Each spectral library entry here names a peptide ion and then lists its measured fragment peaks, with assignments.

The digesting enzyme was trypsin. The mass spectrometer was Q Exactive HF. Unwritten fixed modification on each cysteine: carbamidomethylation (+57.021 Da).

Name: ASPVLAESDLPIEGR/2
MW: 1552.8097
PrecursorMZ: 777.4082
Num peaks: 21
169.133 674 internal PV-CO
175.118 404 y1+
197.128 722 internal PV
201.122 59
215.138 129
228.133 244 a3+
232.139 202 y2+
238.118 212 b3-H2O+
256.128 118 b3+
310.211 314 internal PVL
355.196 389 b4+
468.280 145 b5+
571.317 553 y5+
684.400 625 y6+
698.876 224
765.410 352
799.427 58 y7+
886.456 448 y8+
1015.499 663 y9+
1086.539 999 y10+
1199.620 670 y11+
Certainty: probable